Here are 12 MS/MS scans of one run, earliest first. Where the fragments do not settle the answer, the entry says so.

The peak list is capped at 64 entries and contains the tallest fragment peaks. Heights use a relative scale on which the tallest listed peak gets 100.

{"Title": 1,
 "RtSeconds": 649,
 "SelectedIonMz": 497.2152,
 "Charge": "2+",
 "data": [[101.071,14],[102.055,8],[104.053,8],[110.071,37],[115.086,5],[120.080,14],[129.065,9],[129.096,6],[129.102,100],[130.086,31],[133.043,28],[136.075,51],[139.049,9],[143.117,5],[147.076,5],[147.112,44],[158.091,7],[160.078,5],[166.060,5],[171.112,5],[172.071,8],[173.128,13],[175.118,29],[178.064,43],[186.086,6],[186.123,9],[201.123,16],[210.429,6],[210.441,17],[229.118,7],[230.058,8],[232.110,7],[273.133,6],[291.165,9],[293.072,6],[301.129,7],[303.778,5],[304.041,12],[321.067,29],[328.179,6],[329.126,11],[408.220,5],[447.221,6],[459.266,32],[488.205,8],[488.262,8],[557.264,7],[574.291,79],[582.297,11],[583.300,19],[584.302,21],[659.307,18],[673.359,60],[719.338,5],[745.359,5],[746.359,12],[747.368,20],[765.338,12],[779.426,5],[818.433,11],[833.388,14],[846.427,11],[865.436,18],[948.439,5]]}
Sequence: C[Carbamidomethyl]C[Carbamidomethyl]VN[Deamidated]GQVR - very strong, 99%
Modified residues: carbamidomethylation on C1, carbamidomethylation on C2 and deamidation on N4
Bond coverage: 5 of 7
From protein: Fumarylacetoacetate hydrolase domain-containing protein 2-like (LOC116302201, A0A6P8IKK9)
Ion assignments: {"175.12": "y1 +R", "459.27": "y4 +GQV", "574.29": "y5 +N[Deamidated]", "673.36": "y6 +V", "833.39": "y7 +C[Carbamidomethyl]", "321.07": "b2 +C[Carbamidomethyl]C[Carbamidomethyl]", "158.09": "y1-NH3", "557.26": "y5-NH3", "133.04": "a1", "293.07": "a2", "488.21": "prec-H2O++", "101.07": "Q immonium"}

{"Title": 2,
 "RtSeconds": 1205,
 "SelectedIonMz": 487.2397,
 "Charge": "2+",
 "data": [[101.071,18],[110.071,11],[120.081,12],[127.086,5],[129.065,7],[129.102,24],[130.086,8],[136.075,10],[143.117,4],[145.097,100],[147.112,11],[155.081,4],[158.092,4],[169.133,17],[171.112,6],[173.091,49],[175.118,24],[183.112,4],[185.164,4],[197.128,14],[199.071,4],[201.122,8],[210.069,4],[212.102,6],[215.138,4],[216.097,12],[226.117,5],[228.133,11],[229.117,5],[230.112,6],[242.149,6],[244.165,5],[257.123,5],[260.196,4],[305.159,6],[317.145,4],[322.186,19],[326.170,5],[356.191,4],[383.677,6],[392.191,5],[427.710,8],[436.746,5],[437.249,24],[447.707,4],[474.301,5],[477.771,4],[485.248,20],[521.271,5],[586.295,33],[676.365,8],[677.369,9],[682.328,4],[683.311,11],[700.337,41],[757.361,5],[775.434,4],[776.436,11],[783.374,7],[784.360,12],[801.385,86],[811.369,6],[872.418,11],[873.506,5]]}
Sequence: TATNTYFR - very strong, 99%
Modified residues: none
Bond coverage: 7 of 7
From protein: DELTA-actitoxin-Aeq1c (LOC116288142, A0A6P8H2W4)
Ion assignments: {"175.12": "y1 +R", "322.19": "y2 +F", "485.25": "y3 +Y", "586.30": "y4 +T", "700.34": "y5 +N", "801.39": "y6 +T", "872.42": "y7 +A", "173.09": "b2 +TA", "158.09": "y1-NH3", "305.16": "y2-NH3", "682.33": "y5-H2O", "683.31": "y5-NH3", "783.37": "y6-H2O", "784.36": "y6-NH3", "392.19": "y6-H2O++", "427.71": "y7-H2O++", "155.08": "b2-H2O", "145.10": "a2", "216.10": "internal-TN", "317.15": "internal-TNT", "120.08": "F immonium", "136.08": "Y immonium"}

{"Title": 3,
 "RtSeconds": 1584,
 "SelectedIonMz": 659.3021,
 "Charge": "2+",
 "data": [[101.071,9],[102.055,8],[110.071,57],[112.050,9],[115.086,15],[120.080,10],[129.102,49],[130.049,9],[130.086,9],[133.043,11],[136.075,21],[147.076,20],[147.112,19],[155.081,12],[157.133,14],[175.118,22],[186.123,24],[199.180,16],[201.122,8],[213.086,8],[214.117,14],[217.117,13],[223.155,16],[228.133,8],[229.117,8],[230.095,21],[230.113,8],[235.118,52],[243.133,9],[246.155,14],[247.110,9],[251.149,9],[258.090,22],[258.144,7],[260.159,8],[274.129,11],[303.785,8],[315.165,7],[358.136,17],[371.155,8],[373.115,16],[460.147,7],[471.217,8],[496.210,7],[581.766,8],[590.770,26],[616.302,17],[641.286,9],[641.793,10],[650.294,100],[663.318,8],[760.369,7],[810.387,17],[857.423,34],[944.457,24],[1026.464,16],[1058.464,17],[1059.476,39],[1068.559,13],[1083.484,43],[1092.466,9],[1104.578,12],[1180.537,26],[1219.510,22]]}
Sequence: HPGTDFSC[Carbamidomethyl]LAGR - very strong, 99%
Modified residues: carbamidomethylation on C8
Bond coverage: 6 of 11
From protein: Collagen triple helix repeat-containing protein 1-like (LOC116288193, A0A6P8H5V9)
Ion assignments: {"175.12": "y1 +R", "663.32": "y6", "810.39": "y7 +F", "1026.46": "y9 +TD", "1083.48": "y10 +G", "1180.54": "y11 +P", "590.77": "y11++", "235.12": "b2 +HP", "581.77": "y11-H2O++", "274.13": "b3-H2O", "650.29": "prec-H2O++", "371.16": "internal-PGTD", "110.07": "H immonium", "120.08": "F immonium", "133.04": "C(cam) immonium"}

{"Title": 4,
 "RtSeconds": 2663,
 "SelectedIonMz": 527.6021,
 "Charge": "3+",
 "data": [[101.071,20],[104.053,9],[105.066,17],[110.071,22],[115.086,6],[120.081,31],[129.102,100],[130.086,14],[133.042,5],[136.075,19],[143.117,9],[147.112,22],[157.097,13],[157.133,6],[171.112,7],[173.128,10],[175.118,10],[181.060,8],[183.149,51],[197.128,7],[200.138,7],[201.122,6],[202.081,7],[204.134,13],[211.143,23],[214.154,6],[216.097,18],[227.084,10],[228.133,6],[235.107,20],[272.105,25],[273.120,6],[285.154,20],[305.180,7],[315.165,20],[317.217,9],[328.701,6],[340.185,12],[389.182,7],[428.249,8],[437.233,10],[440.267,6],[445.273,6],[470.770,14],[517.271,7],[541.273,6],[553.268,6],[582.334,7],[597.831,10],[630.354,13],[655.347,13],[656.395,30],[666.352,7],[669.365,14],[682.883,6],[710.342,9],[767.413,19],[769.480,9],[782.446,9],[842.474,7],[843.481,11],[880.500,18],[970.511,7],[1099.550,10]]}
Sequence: C[Pyro-carbamidomethyl]KPIEGMLSHQLGK - moderate, 75%
Ion assignments: {"147.11": "y1 +K", "204.13": "y2 +G", "317.22": "y3 +L", "445.27": "y4 +Q", "582.33": "y5 +H", "669.37": "y6 +S", "782.45": "y7 +L", "970.51": "y9 +GM", "1099.55": "y10 +E", "655.35": "y12++ +PI", "437.23": "y12+++", "272.11": "b2 +C[Pyro-carbamidomethyl]K", "129.10": "y1-H2O", "130.09": "y1-NH3", "428.25": "y4-NH3", "541.27": "y10-H2O++", "340.19": "internal-PIE", "389.18": "internal-GMLS", "101.07": "Q immonium", "104.05": "M immonium", "110.07": "H immonium"}

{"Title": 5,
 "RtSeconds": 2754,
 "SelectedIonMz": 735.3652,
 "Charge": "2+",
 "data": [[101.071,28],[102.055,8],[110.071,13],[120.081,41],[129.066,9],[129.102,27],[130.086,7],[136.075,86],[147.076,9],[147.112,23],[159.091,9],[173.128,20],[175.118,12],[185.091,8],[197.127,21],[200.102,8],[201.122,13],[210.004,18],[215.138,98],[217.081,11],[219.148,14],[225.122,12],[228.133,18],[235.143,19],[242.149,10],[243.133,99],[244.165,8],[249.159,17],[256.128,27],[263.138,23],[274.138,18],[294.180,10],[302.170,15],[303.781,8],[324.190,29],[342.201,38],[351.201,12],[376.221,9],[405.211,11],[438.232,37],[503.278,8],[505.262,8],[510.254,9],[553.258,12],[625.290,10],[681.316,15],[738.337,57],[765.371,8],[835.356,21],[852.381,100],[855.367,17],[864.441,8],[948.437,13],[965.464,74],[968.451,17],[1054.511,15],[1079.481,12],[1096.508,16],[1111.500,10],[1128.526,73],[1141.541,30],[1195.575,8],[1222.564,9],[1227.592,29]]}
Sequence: SLQSSLTQYAESR - weak, 55%
Ion assignments: {"175.12": "y1 +R", "625.29": "y5", "1054.51": "y9", "1141.54": "y10 +S", "201.12": "b2 +SL", "173.13": "a2", "101.07": "Q immonium", "102.06": "E immonium", "136.08": "Y immonium"}

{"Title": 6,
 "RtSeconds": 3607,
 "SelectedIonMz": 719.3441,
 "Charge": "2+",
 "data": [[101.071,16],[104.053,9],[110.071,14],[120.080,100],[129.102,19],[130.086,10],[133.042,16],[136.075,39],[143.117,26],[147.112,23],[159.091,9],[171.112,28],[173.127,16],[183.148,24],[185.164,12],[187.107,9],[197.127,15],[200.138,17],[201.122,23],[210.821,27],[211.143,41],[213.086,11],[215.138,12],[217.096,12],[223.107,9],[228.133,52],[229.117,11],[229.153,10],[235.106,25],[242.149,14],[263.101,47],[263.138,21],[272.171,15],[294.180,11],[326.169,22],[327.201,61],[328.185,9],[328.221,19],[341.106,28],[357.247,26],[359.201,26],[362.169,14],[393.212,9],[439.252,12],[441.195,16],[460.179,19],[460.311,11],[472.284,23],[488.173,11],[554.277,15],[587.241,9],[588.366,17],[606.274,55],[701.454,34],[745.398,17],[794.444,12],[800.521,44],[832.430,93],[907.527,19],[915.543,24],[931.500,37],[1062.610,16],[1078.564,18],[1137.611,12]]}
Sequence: EGGDFVSC[Carbamidomethyl]ILSPR picked at isotope +1 - very strong, 99%
Modified residues: carbamidomethylation on C8
Bond coverage: 7 of 12
From protein: WD40 repeat-containing protein SMU1 (LOC116307026, A0A6P8J0N8)
Ion assignments: {"272.17": "y2 +PR", "359.20": "y3 +S", "472.28": "y4 +L", "745.40": "y6 +C[Carbamidomethyl]I", "832.43": "y7 +S", "931.50": "y8 +V", "1078.56": "y9 +F", "341.11": "b4-H2O", "488.17": "b5-H2O", "587.24": "b6-H2O", "362.17": "internal-DFV", "120.08": "F immonium", "133.04": "C(cam) immonium"}

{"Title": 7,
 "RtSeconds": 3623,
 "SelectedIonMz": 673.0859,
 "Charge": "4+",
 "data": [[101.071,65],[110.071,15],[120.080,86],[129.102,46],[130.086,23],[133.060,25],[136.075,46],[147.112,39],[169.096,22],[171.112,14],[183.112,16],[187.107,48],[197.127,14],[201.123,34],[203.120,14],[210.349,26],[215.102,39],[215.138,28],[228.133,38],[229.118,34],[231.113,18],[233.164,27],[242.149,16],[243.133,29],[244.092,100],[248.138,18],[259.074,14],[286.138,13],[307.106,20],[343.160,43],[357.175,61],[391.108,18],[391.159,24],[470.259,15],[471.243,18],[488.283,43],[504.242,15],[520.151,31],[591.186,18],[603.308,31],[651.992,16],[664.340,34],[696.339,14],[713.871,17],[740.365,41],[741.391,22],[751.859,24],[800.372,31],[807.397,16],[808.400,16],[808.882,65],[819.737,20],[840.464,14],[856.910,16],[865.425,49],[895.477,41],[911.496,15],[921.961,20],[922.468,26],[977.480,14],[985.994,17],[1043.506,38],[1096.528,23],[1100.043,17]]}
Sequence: VDQFLDQLINYDKENIHDNNLK picked at isotope +1 - very strong, 99%
Modified residues: none
Bond coverage: 14 of 21
From protein: LOW QUALITY PROTEIN: dynein beta chain, ciliary-like (LOC116291215, A0A6P8HER0)
Ion assignments: {"147.11": "y1 +K", "488.28": "y4 +NNL", "740.37": "y6 +HD", "1096.53": "y9 +ENI", "751.86": "y12++ +YDK", "808.88": "y13++ +N", "865.43": "y14++ +I", "921.96": "y15++ +L", "985.99": "y16++ +Q", "1100.04": "y18++ +LD", "215.10": "b2 +VD", "343.16": "b3 +Q", "603.31": "b5 +FL", "1043.51": "b17++", "129.10": "y1-H2O", "130.09": "y1-NH3", "800.37": "y13-NH3++", "856.91": "y14-NH3++", "977.48": "y16-NH3++", "187.11": "a2", "201.12": "internal-LD-CO", "228.13": "internal-IN", "229.12": "internal-LD", "242.15": "internal-QL", "244.09": "internal-DQ", "357.18": "internal-LDQ", "391.16": "internal-DQF", "470.26": "internal-LDQL", "504.24": "internal-DQFL", "101.07": "Q immonium", "110.07": "H immonium", "120.08": "F immonium", "136.08": "Y immonium", "922.47": "y15++ isotope"}

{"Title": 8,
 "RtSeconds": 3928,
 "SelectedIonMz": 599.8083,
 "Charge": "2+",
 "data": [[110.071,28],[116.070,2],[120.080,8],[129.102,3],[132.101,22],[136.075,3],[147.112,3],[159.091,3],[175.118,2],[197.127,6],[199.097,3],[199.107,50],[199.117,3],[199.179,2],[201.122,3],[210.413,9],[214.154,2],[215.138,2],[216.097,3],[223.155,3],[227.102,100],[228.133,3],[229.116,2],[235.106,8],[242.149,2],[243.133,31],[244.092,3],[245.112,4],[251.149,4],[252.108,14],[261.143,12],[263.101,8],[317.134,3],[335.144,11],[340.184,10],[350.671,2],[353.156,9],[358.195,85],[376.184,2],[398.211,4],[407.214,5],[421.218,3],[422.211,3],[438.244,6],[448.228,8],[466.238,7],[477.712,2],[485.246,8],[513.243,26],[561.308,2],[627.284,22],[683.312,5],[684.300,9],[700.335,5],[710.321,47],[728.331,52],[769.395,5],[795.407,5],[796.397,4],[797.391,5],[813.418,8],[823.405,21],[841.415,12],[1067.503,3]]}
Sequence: DFIHNTIPEI - very strong, 99%
Modified residues: none
Bond coverage: 8 of 9
From protein: Prosaposin-like (LOC116306814, A0A6P8IZZ5)
Ion assignments: {"132.10": "y1 +I", "261.14": "y2 +E", "358.20": "y3 +P", "263.10": "b2 +DF", "376.18": "b3 +I", "513.24": "b4 +H", "627.28": "b5 +N", "728.33": "b6 +T", "841.42": "b7 +I", "1067.50": "b9 +PE", "243.13": "y2-H2O", "340.18": "y3-H2O", "710.32": "b6-H2O", "823.41": "b7-H2O", "235.11": "a2", "485.25": "a4", "700.34": "a6", "813.42": "a7", "197.13": "internal-TI-H2O", "199.11": "internal-PE-CO", "215.14": "internal-TI", "216.10": "internal-NT", "223.16": "internal-IH-CO", "227.10": "internal-PE", "251.15": "internal-IH", "252.11": "internal-HN", "335.14": "internal-HNT-H2O", "353.16": "internal-HNT", "466.24": "internal-IHNT", "110.07": "H immonium", "120.08": "F immonium"}

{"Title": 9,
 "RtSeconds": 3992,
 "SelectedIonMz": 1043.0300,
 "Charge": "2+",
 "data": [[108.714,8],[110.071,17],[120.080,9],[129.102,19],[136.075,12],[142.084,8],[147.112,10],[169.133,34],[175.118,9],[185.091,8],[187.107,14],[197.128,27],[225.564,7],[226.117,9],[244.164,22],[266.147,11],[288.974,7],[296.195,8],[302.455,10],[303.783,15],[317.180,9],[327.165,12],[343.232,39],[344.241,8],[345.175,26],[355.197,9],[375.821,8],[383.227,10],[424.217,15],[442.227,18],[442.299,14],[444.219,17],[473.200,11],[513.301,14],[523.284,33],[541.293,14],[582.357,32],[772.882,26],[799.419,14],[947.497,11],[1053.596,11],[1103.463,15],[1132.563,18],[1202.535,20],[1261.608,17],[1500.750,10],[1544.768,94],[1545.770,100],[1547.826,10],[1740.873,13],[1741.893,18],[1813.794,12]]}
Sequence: VSGTPVPSVEWFQNN[Deamidated]VPVK - moderate, 65%; VSGTPVPSVEWFQN[Deamidated]NVPVK - very weak, 25%; VSGTPVPSVEWFQ[Deamidated]NNVPVK - very weak, 10%
Localization is not certain.
From protein: Titin-like isoform X3 (LOC116288075, A0A6P8HDK5)
Ion assignments, assuming the first: {"147.11": "y1 +K", "343.23": "y3 +PV", "442.30": "y4 +V", "799.42": "y7 +QNN[Deamidated]", "1132.56": "y9 +WF", "1261.61": "y10 +E", "1544.77": "y13 +PSV", "772.88": "y13++", "1740.87": "y15 +PV", "187.11": "b2 +VS", "345.18": "b4 +GT", "442.23": "b5 +P", "541.29": "b6 +V", "129.10": "y1-H2O", "226.12": "b3-H2O", "327.17": "b4-H2O", "424.22": "b5-H2O", "523.28": "b6-H2O", "317.18": "a4", "513.30": "a6", "169.13": "internal-PV-CO", "185.09": "internal-PS", "197.13": "internal-PV", "296.20": "internal-VPV", "355.20": "internal-GTPV", "383.23": "internal-VPSV", "120.08": "F immonium", "1545.77": "y13 isotope"}

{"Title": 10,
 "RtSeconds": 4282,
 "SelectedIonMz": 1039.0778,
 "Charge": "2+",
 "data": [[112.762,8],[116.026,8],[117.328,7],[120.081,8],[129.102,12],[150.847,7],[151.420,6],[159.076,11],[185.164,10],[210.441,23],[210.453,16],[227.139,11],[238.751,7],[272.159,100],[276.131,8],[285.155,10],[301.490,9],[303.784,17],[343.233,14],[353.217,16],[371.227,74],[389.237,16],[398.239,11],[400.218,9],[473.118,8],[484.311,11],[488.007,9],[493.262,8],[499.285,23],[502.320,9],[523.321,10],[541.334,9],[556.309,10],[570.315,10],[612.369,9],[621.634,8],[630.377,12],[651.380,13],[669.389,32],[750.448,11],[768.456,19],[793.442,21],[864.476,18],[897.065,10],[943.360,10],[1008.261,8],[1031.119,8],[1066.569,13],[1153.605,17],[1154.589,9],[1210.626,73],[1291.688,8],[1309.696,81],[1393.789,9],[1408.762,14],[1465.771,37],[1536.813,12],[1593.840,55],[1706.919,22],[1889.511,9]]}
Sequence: SALVIGAGVIGATTAYELLEK picked at isotope +1 - very strong, 99%
Modified residues: none
Bond coverage: 10 of 20
From protein: D-amino-acid oxidase-like (LOC116308633, A0A6P8JBA3)
Ion assignments: {"389.24": "y3 +LEK", "502.32": "y4 +L", "159.08": "b2 +SA", "272.16": "b3 +L", "371.23": "b4 +V", "484.31": "b5 +I", "541.33": "b6 +G", "612.37": "b7 +A", "669.39": "b8 +G", "768.46": "b9 +V", "129.10": "y1-H2O", "353.22": "b4-H2O", "523.32": "b6-H2O", "651.38": "b8-H2O", "750.45": "b9-H2O", "343.23": "a4", "285.16": "internal-GAGV"}

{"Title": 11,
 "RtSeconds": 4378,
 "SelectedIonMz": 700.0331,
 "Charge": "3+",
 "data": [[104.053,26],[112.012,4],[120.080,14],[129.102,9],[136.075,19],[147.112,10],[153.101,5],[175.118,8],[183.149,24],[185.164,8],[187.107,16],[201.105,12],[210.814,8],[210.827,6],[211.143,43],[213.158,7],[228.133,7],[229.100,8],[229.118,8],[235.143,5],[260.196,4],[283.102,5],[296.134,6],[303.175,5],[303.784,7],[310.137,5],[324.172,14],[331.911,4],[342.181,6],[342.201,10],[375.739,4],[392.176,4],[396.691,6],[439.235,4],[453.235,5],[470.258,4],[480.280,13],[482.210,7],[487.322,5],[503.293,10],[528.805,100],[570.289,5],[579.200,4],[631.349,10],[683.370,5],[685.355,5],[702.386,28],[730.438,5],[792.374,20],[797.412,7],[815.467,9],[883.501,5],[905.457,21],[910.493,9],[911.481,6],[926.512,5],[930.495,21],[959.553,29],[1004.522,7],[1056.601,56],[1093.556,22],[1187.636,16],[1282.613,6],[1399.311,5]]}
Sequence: TGHWPGGVLVYDIAQSLQR picked at isotope +1 - very strong, 99%
Modified residues: none
Bond coverage: 12 of 18
From protein: Metalloendopeptidase (LOC116298933, A0A6P8I607)
Ion assignments: {"175.12": "y1 +R", "303.18": "y2 +Q", "503.29": "y4 +SL", "631.35": "y5 +Q", "702.39": "y6 +A", "815.47": "y7 +I", "930.50": "y8 +D", "1093.56": "y9 +Y", "296.13": "b3 +TGH", "482.21": "b4 +W", "792.37": "b8", "396.69": "b8++", "905.46": "b9 +L", "453.24": "b9++", "1004.52": "b10 +V", "1282.61": "b12 +YD", "685.36": "y6-NH3", "392.18": "internal-YDI", "136.08": "Y immonium"}

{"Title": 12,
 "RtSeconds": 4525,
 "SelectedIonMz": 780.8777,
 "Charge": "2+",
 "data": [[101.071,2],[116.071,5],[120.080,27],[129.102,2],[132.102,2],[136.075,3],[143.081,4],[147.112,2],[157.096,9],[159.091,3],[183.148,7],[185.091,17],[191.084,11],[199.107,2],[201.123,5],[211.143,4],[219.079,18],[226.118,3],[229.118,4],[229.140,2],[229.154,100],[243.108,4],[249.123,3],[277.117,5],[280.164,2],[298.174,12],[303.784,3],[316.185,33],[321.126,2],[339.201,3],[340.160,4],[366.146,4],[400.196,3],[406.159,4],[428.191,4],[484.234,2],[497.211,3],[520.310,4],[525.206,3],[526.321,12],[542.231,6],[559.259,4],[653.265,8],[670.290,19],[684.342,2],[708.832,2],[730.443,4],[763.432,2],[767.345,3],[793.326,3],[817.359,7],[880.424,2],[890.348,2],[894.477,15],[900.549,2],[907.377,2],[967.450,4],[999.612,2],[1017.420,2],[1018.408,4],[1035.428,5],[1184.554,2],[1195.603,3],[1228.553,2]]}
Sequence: SMFPSGWNQPISPL - very strong, 99%
Modified residues: none
Bond coverage: 8 of 13
From protein: Uncharacterized protein LOC116292208 isoform X1 (LOC116292208, A0A6P8HRL9)
Ion assignments: {"132.10": "y1 +L", "229.15": "y2 +P", "316.19": "y3 +S", "526.32": "y5 +PI", "1195.60": "y11", "219.08": "b2 +SM", "366.15": "b3 +F", "793.33": "b7", "907.38": "b8 +N", "1035.43": "b9 +Q", "211.14": "y2-H2O", "298.17": "y3-H2O", "890.35": "b8-NH3", "1017.42": "b9-H2O", "1018.41": "b9-NH3", "191.08": "a2", "157.10": "internal-PS-CO", "185.09": "internal-PS", "201.12": "internal-IS", "226.12": "internal-QP", "243.11": "internal-NQ", "339.20": "internal-QPI", "340.16": "internal-NQP", "428.19": "internal-PSGW", "542.23": "internal-PSGWN", "670.29": "internal-PSGWNQ", "101.07": "Q immonium", "120.08": "F immonium", "159.09": "W immonium"}

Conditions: The analysed material came from Actinia fragacea. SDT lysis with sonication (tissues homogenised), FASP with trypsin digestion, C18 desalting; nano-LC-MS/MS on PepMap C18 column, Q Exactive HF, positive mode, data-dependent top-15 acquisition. Sample details: extract: SDT buffer protein extract, trypsin digest. Proteolysis: trypsin. Note that the data were acquired on Q Exactive HF with HCD fragmentation.